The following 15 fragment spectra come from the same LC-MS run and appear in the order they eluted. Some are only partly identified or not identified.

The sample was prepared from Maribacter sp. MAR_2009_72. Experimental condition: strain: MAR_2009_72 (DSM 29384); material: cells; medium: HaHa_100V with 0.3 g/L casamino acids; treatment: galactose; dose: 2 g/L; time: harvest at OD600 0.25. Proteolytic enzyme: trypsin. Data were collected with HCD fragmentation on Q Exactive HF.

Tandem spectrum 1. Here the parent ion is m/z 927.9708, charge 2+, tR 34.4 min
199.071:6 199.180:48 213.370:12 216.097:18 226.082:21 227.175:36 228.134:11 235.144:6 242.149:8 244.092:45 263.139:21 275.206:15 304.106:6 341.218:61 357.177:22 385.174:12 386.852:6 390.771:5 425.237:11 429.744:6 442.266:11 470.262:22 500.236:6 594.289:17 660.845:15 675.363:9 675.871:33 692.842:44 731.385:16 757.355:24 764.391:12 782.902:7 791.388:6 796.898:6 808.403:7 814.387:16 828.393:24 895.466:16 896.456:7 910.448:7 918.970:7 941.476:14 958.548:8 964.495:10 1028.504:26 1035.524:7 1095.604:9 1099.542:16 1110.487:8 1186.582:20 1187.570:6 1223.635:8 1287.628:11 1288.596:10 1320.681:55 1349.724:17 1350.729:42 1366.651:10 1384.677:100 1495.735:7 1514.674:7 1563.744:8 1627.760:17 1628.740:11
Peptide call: IINEPTSASLAYGM[Oxidation]DKK isolated at M+1 (confidence 0.99)
Annotation: 1384.677 y13 | 341.218 b3 | 1320.681 y13-CH4SO | 199.180 a2 | 244.092 NE internal | 692.842 y13 2+ | 227.175 b2 | 1028.504 y9 | 828.393 y7 | 757.355 y6 | 357.177 INE internal | 470.262 b4 | 226.082 NE-H2O internal | 1186.582 y11 | 216.097 NE-CO internal | 594.289 y5 | 1627.760 y15 | 1099.542 y10 | 895.466 precursor-CH4SO 2+ | 814.387 y15 2+ | 275.206 y2 | 660.845 y13-CH4SO 2+ | 941.476 y8 | 764.391 y7-CH4SO | 1287.628 y12 | 228.134 IN internal | 442.266 a4 | 1366.651 y13-H2O

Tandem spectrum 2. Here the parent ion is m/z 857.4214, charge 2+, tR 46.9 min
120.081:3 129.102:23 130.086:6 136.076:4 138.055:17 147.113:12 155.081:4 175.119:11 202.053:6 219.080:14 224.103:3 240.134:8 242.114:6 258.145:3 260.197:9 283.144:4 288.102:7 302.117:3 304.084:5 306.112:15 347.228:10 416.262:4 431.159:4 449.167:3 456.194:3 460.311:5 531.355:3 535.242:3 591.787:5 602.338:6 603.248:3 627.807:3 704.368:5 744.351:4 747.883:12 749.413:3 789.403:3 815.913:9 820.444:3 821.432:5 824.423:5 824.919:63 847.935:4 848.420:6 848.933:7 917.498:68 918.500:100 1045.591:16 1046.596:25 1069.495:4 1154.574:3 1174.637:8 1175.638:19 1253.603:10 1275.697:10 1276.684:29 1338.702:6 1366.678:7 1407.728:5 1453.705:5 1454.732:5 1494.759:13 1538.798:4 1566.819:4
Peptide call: AM[Oxidation]SMTEKPAFWQLR isolated at M+2 (confidence 0.99)
Annotation: 918.500 y7 13C | 917.498 y7 | 824.919 precursor-CH4SO 2+ 13C | 1046.596 y8 13C | 1175.638 y9 13C | 1045.591 y8 | 306.112 b3 | 219.080 b2 | 175.119 y1 | 1174.637 y9 | 288.102 b3-H2O | 602.338 y4 | 242.114 b3-CH4SO | 824.423 precursor-CH4SO 2+ | 155.081 b2-CH4SO | 416.262 y3 | 603.248 b6-CH4SO | 820.444 y6 | 749.413 y5 | 449.167 SMTE internal | 120.081 imm. F

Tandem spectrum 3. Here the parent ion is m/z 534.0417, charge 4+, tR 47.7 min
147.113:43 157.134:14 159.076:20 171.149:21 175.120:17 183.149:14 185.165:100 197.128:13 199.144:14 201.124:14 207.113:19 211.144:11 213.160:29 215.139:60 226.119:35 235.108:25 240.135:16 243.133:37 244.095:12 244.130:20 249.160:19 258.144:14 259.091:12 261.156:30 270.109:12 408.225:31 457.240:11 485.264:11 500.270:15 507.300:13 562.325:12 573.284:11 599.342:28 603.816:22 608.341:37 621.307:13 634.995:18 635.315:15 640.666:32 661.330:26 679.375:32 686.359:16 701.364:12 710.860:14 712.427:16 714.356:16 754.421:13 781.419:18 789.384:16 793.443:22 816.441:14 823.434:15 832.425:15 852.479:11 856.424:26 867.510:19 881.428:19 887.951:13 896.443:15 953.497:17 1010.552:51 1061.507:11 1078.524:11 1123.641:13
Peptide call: IVKEEIVDKFDHATVFNK isolated at M+1 (confidence 0.99)
Annotation: 185.165 a2 | 215.139 EI-CO internal | 147.113 y1 | 608.341 y5 | 243.133 EI internal | 679.375 y6 | 640.666 y16 3+ | 408.225 y3 | 261.156 y2 | 213.160 b2 | 599.342 b5 | 661.330 y11 2+ | 603.816 y10 2+ | 244.130 y2-NH3 | 240.135 KE-H2O internal | 712.427 b6 | 500.270 KEEI internal | 896.443 y15 2+ | 710.860 y12 2+ | 201.124 TV internal | 258.144 KE internal | 816.441 y7 | 507.300 y4 | 259.091 EE internal | 485.264 b12 3+ | 1078.524 y9 | 1061.507 y9-NH3

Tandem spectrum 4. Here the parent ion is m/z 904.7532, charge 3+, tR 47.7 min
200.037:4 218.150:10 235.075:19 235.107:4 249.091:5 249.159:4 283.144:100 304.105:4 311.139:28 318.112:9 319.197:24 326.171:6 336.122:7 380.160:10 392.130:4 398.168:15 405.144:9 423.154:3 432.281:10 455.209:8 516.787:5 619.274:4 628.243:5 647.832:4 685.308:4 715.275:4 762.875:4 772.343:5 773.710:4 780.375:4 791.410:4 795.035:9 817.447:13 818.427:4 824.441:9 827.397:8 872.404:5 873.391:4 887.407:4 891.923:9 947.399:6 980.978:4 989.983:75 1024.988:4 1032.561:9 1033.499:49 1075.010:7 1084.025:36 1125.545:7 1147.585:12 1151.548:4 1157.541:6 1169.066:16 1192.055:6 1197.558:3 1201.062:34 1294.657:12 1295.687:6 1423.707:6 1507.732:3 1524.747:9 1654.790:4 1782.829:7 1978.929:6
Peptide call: YFSM[Oxidation]TSPVEETEFDKSGAQEITAK isolated at M+1 (confidence 0.99)
Annotation: 283.144 a2 | 989.983 y18 2+ | 1033.499 y19 2+ | 1084.025 y20 2+ | 1201.062 y22 2+ | 311.139 b2 | 319.197 y3 | 235.075 SM[Oxidation] internal | 398.168 b3 | 817.447 y8 | 1147.585 y11 | 1294.657 y12 | 218.150 y2 | 380.160 b3-H2O | 432.281 y4 | 1032.561 y10 | 1524.747 y14 | 891.923 y16 2+ | 318.112 SM[Oxidation]T-H2O internal | 827.397 y15 2+ | 455.209 PVEE internal | 1075.010 y20-H2O 2+ | 336.122 SM[Oxidation]T internal | 1125.545 y21-CH4SO 2+ | 1782.829 y16 | 1157.541 y21 2+ | 1423.707 y13 | 1978.929 y18 | 326.171 PVE internal | 1192.055 y22-H2O 2+ | 628.243 b5-H2O | 516.787 y10 2+ | 249.091 M[Oxidation]T internal | 762.875 y14 2+ | 1024.988 y19-NH3 2+ | 715.275 b6-H2O | 235.107 FS internal | 980.978 y18-H2O 2+ | 647.832 y12 2+ | 1507.732 y14-NH3 | 423.154 SM[Oxidation]TS internal

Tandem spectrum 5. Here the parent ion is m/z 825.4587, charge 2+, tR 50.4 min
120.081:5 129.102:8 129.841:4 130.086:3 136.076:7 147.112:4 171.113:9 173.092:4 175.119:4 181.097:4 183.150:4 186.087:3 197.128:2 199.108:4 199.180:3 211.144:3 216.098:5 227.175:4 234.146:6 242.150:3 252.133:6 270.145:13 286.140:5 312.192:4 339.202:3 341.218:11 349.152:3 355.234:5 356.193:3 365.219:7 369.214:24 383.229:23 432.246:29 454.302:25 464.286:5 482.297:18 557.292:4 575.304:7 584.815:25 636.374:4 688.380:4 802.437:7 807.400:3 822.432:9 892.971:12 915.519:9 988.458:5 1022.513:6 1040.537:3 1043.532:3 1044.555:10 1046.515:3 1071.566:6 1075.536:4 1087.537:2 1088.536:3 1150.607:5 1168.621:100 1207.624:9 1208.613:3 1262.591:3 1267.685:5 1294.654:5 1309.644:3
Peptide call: LPTAVPPQTLVAN[Deamidated]AEK (confidence 0.50) or LPTAVPPQ[Deamidated]TLVANAEK (confidence 0.35)
Annotation for the leading candidate: 1168.621 y11 | 584.815 y11 2+ | 454.302 a5 | 369.214 PTAV internal | 383.229 b4 | 482.297 b5 | 270.145 PTA internal | 129.102 y1-H2O | 365.219 b4-H2O | 1071.566 y10 | 252.133 PTA-H2O internal | 1150.607 y11-H2O | 286.140 VAN[Deamidated] internal | 464.286 b5-H2O | 355.234 a4 | 1267.685 y12 | 312.192 b3 | 183.150 a2 | 147.112 y1 | 636.374 PPQTLV internal | 211.144 b2 | 130.086 y1-NH3

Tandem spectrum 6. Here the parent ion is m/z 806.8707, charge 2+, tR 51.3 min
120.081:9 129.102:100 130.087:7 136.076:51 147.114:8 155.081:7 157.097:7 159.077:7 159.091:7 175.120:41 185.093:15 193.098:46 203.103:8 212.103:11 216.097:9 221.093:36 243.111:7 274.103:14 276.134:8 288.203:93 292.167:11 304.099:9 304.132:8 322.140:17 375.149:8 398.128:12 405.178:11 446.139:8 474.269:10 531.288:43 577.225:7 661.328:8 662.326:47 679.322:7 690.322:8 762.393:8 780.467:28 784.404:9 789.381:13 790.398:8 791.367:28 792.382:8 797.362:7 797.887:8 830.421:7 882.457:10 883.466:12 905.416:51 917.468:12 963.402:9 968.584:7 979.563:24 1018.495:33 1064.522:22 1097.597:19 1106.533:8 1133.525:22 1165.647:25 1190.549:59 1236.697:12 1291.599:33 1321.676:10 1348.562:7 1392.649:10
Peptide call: GYTTGDLNQ[Deamidated]MGADLR (confidence 0.85) or GYTTGDLN[Deamidated]QMGADLR (confidence 0.15)
Annotation for the leading candidate: 288.203 y2 | 1190.549 y11 | 136.076 imm. Y | 905.416 y8 | 662.326 y6 | 193.098 a2 | 531.288 y5 | 175.120 y1 | 221.093 b2 | 1018.495 y9 | 1291.599 y12 | 791.367 y7 | 1133.525 y10 | 322.140 b3 | 185.093 TT-H2O internal | 274.103 TGD internal | 405.178 b4-H2O | 1392.649 y13 | 474.269 y4 | 375.149 TTGD internal | 304.132 b3-H2O | 203.103 TT internal | 159.077 TG internal | 577.225 b6-H2O

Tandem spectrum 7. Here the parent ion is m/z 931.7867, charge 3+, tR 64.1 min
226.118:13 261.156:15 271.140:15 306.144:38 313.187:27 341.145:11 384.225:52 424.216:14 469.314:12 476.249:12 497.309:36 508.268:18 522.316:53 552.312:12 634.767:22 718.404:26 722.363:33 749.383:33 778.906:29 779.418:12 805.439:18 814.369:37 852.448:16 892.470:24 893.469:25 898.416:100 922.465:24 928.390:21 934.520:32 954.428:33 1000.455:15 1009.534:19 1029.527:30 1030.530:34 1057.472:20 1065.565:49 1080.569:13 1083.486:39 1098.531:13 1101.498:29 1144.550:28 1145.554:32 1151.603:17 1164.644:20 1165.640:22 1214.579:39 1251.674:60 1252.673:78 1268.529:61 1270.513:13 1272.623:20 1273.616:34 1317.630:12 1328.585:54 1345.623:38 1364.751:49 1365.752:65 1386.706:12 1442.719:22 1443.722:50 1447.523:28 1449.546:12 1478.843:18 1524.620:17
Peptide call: LGMPVNHFIAATNVN[Deamidated]DTVPQYMMTK (confidence 0.85)
Annotation: 898.416 y7 | 1252.673 b12 | 1328.585 y11 | 1273.616 b23 2+ | 749.383 b7 | 1009.534 b9 | 1151.603 b11 | 1098.531 y9 | 1080.569 b10

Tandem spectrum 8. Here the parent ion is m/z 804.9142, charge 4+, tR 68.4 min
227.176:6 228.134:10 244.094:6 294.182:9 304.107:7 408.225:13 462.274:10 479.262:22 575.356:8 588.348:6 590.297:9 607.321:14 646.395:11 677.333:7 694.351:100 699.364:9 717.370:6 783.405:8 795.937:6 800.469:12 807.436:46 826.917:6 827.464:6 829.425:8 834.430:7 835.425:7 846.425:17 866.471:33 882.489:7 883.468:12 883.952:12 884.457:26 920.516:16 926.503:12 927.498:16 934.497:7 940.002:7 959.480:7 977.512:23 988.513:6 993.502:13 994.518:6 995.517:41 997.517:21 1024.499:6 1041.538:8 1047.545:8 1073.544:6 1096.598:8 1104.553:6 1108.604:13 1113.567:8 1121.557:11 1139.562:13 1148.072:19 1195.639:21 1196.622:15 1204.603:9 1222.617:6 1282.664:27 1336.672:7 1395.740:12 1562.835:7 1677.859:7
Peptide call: VKLDNEFFQTNLLDKEGSSELLSQANFK isolated at M+2 (confidence 0.99)
Annotation: 694.351 y6 | 807.436 y7 | 479.262 y4 | 1148.072 b20 2+ | 846.425 b7 | 920.516 y8 | 607.321 y5 | 993.502 b8 | 408.225 y3 | 1139.562 b20-NH3 2+ | 883.468 y16 2+ | 1121.557 b9 | 228.134 NL internal | 590.297 y5-NH3 | 294.182 y2 | 1204.603 b21 2+ | 699.364 b6 | 829.425 b7-NH3 | 1047.545 y19 2+ | 677.333 y6-NH3 | 1677.859 b14 | 959.480 b16-NH3 2+ | 1336.672 b11 | 940.002 y17 2+ | 1562.835 b13 | 1104.553 b9-NH3 | 227.176 LL internal | 244.094 NE internal | 988.513 y18-NH3 2+ | 826.917 y15 2+ | 1222.617 b10

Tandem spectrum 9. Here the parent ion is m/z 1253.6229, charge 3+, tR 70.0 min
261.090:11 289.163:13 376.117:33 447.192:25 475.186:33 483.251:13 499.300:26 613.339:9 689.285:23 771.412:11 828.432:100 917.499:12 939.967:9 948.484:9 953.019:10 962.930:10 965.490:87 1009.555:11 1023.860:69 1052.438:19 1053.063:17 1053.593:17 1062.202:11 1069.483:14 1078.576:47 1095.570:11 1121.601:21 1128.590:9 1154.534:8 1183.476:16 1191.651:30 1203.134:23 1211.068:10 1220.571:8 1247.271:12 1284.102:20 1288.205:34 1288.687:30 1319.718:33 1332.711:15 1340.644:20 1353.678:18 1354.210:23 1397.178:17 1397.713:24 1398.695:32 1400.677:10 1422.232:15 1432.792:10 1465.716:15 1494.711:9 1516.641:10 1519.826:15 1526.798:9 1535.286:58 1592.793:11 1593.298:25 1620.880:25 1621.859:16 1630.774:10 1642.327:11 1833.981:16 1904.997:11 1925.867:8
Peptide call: MEDVVDPEHMGIYHSLAGGVTSLQLLHGSANPIGGR isolated at M+1 (confidence 0.70) or MEDVVDPEHMGIYHSLAGGVTSIQLLHGSANPIGGR isolated at M+1 (confidence 0.30)
Annotation for the leading candidate: 828.432 y9 | 965.490 y10 | 1535.286 y30 2+ | 1078.576 y11 | 1288.205 y26 2+ | 376.117 b3 | 1319.718 y13 | 475.186 b4 | 1191.651 y12 | 499.300 y5 | 1593.298 y31 2+ 13C | 447.192 a4 | 1620.880 y16 | 1203.134 y24 2+ | 689.285 b6 | 1121.601 y23 2+ | 1340.644 b25 2+ | 1284.102 b24 2+ | 1052.438 b9 | 1053.063 y22 2+ | 1397.178 b26 2+ | 1833.981 y19 | 1183.476 b10 | 1519.826 y15 | 1465.716 b27 2+ | 1422.232 y28 2+ | 1069.483 b20 2+ | 483.251 y10 2+ | 289.163 y3 | 917.499 y19 2+ | 1247.271 precursor-H2O 3+ | 1009.555 y21 2+ | 1904.997 y20 | 771.412 y8 | 1592.793 y31 2+ | 261.090 b2 | 1642.327 y32 2+ | 1211.068 b23-H2O 2+ | 953.019 y20 2+ | 1516.641 b13 | 962.930 b17 2+ | 1432.792 y14 | 613.339 y6 | 1526.798 y30-NH3 2+ | 1154.534 b22-H2O 2+

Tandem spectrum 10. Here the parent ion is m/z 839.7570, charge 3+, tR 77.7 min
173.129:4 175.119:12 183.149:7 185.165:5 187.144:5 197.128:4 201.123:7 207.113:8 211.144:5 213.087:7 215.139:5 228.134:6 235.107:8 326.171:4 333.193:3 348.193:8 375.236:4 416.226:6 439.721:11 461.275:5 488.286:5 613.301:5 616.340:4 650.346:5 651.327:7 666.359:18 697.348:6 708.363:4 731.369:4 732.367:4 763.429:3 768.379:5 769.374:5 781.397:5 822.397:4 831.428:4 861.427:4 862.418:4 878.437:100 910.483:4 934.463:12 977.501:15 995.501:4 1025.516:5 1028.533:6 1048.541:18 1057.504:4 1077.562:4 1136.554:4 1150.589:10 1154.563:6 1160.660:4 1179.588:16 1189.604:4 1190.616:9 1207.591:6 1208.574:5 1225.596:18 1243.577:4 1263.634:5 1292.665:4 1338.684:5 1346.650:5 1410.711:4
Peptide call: ETLNPILEN[Deamidated]EAIMAVPDQYSIR (confidence 0.95)
Annotation: 878.437 y7 | 666.359 y5 | 1225.596 b11 | 1048.541 y9 | 1179.588 y10 | 977.501 y8 | 175.119 y1 | 439.721 y7 2+ | 183.149 PI-CO internal | 213.087 b2-H2O | 201.123 SI internal | 651.327 b6-NH3 | 228.134 LN internal | 1207.591 b11-H2O | 1154.563 b10 | 215.139 TL internal | 1338.684 b12 | 1025.516 b9 | 650.346 b6-H2O | 211.144 PI internal | 1208.574 b11-NH3 | 187.144 TL-CO internal | 1292.665 y11 | 173.129 SI-CO internal | 910.483 b8 | 197.128 VP internal | 375.236 y3 | 326.171 b3-H2O | 1136.554 b10-H2O | 763.429 b7-H2O

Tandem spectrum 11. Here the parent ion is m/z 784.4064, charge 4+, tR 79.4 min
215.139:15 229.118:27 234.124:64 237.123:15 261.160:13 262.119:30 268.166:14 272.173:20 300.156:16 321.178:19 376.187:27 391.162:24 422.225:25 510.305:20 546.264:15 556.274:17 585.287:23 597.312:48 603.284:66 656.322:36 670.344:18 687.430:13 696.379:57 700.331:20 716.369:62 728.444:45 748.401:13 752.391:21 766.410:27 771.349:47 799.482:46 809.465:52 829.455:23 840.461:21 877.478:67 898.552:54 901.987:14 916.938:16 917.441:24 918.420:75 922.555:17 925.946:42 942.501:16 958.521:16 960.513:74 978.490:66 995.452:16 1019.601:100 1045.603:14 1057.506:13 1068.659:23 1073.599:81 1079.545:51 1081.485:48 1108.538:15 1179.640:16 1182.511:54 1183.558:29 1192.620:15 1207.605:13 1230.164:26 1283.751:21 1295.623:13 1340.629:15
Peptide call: KLVAFGATN[Deamidated]GIPLPGLSNSLTYFDAYTSSK isolated at M+1 (confidence 0.90)
Annotation: 1073.599 b11 | 918.420 y8 | 960.513 b10 | 1081.485 y9 | 771.349 y7 | 925.946 y17 2+ | 656.322 y6 | 422.225 y4 | 917.441 y17-NH3 2+ | 585.287 y5 | 1283.751 b13 | 321.178 y3 | 556.274 PGLSNS internal | 942.501 b10-H2O | 916.938 y17-H2O 2+ | 1045.603 a11 | 268.166 GIP internal | 687.430 b7 | 1295.623 y11

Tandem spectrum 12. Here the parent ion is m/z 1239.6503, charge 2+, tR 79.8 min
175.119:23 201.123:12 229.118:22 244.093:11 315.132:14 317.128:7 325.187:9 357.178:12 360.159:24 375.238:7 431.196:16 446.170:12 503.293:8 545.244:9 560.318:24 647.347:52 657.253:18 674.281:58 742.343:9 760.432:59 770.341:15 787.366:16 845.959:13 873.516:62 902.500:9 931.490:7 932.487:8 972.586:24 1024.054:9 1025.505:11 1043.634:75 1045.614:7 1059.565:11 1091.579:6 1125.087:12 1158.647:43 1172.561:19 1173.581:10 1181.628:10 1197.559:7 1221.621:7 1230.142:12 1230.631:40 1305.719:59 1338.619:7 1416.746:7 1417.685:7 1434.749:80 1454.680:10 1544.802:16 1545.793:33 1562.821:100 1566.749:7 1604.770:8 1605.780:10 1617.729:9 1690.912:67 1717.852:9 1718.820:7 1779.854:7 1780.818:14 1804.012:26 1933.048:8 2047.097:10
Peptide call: DIMANELKQEFDAVILSGGATVR isolated at M+1 (confidence 0.99)
Annotation: 1562.821 y15 | 1434.749 y14 | 1043.634 y11 | 1690.912 y16 | 873.516 y9 | 1305.719 y13 | 760.432 y8 | 674.281 b6 | 647.347 y7 | 1158.647 y12 | 1230.631 precursor-NH3 2+ | 1545.793 y15-NH3 | 1804.012 y17 | 972.586 y10 | 360.159 b3 | 560.318 y6 | 175.119 y1 | 229.118 b2 | 1172.561 b10 | 657.253 b6-NH3 | 431.196 b4 | 1544.802 y15-H2O | 787.366 b7 | 770.341 b7-NH3 | 315.132 ANE internal | 845.959 y16 2+ | 446.170 MANE internal | 357.178 NEL internal | 201.123 a2 | 1125.087 y21 2+ | 1230.142 precursor-H2O 2+ | 1059.565 y20 2+ | 1025.505 b9-H2O | 244.093 NE internal | 1181.628 y22 2+ | 2047.097 y19 | 1605.780 b14 13C | 545.244 b5 | 1024.054 y19 2+ | 902.500 y17 2+ | 1717.852 b15 | 1933.048 y18 | 1604.770 b14 | 503.293 y5 | 375.238 y3 | 317.128 MAN internal | 1416.746 y14-H2O

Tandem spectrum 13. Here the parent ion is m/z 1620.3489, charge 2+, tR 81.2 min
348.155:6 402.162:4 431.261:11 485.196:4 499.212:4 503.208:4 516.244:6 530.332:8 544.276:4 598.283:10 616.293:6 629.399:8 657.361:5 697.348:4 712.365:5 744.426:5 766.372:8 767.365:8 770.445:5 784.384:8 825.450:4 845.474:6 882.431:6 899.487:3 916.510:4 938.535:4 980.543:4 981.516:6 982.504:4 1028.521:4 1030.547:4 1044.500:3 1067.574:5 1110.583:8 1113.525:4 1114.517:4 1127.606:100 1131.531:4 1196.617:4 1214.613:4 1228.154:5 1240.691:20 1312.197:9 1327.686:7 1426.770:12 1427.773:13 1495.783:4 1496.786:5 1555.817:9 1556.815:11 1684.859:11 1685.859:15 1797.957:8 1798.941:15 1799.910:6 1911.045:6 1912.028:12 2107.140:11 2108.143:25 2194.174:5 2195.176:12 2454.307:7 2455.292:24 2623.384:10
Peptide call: INTADTPAPYSPVLLEEWLPNATDVVNAVK isolated at M+2 (confidence 0.99)
Annotation: 1127.606 y11 | 2108.143 y19 13C | 2455.292 y22 13C | 1240.691 y12 | 1685.859 y15 13C | 1427.773 y13 13C | 2195.176 y20 13C | 1426.770 y13 | 1684.859 y15 | 2107.140 y19 | 1556.815 y14 13C | 431.261 y4 | 598.283 b6-H2O | 1555.817 y14 | 629.399 y6 | 530.332 y5 | 766.372 b8-H2O | 784.384 b8 | 767.365 b8-NH3 | 1110.583 y11-NH3 | 2454.307 y22 | 616.293 b6 | 348.155 PYS internal | 845.474 y8 | 516.244 PAPYS internal | 744.426 y7 | 657.361 PYSPVL internal | 2194.174 y20 | 544.276 PYSPV internal | 1131.531 b11 | 916.510 y9 | 1030.547 y10 | 402.162 NTAD internal | 1113.525 b11-H2O | 499.212 PNATD internal | 1044.500 b10

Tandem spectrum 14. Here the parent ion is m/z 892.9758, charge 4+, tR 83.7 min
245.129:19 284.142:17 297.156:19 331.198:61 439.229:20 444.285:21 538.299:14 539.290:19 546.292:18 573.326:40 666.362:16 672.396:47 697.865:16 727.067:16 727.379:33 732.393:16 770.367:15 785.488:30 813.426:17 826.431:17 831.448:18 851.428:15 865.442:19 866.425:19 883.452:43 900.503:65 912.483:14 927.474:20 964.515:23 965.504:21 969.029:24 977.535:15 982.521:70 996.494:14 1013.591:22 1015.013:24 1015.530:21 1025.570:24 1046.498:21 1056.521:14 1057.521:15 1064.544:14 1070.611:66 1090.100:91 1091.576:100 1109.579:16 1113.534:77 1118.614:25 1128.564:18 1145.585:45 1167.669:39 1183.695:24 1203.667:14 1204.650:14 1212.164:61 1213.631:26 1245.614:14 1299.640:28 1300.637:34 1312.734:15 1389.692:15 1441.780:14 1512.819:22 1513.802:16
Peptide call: LVGDNVEVGVYPFPQALEKAEELGLDLVEISPK isolated at M+1 (confidence 0.99)
Protein match: Translation initiation factor IF-3 (SAMN05192540_2409, A0A1H4PXI9)
Annotation: 1090.100 y20 2+ | 982.521 b10 | 1070.611 y10 | 900.503 y8 | 1212.164 y22 2+ | 331.198 y3 | 672.396 y6 | 1145.585 b11 | 883.452 b9 | 573.326 y5 | 1183.695 y11 | 969.029 y18-NH3 2+ | 964.515 b10-H2O | 1512.819 y14 | 1013.591 y9 | 965.504 b10-NH3 | 444.285 y4 | 866.425 b9-NH3 | 245.129 PF internal | 297.156 PQA internal | 865.442 b9-H2O | 826.431 b8 | 727.067 y20 3+ | 1312.734 y12 | 977.535 y18 2+ | 1441.780 y13

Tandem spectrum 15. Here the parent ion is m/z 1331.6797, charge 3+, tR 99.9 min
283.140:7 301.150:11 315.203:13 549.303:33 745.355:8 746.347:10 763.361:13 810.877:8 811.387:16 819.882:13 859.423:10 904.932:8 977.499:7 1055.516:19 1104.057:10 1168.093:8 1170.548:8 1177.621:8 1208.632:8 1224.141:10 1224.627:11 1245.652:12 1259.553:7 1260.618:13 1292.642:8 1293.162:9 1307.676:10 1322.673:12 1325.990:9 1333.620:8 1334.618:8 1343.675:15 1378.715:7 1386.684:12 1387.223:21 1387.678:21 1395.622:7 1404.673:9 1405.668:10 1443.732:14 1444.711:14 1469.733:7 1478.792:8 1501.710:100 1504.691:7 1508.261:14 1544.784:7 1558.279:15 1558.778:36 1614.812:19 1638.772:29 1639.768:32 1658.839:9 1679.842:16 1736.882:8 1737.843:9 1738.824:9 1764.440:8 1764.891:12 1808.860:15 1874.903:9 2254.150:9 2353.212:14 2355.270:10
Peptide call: VNSYGLEITELSTHLQGQLVAVHPAYDLMFDSFAPK isolated at M+2 (confidence 0.70) or VNSYGLEITELSTHLQGQ[Deamidated]LVAVHPAYDLMFDSFAPK isolated at M+1 (confidence 0.20) or VNSYGLEITELSTHLQ[Deamidated]GQLVAVHPAYDLMFDSFAPK isolated at M+1 (confidence 0.05)
Annotation for the leading candidate: 1501.710 y13 | 1558.778 y28 2+ 13C | 549.303 y5 | 1639.768 y14 13C | 1638.772 y14 | 1614.812 y29 2+ | 1055.516 y9 | 811.387 y7 | 1808.860 y16 | 1558.279 y28 2+ | 2353.212 b22 | 763.361 b7 | 315.203 y3 | 819.882 y14 2+ | 1386.684 y25 2+ | 1245.652 b23 2+ | 301.150 b3 | 1405.668 y12 13C | 1224.141 y22 2+ | 746.347 b7-NH3 | 859.423 b8-NH3 | 2254.150 b21 | 1404.673 y12 | 1737.843 y15 | 1170.548 y10 | 1292.642 y23 2+ | 810.877 y14-H2O 2+ | 904.932 y16 2+ | 745.355 b7-H2O | 1334.618 y11 13C | 1333.620 y11 | 977.499 b9 | 1544.784 b14 | 283.140 b3-H2O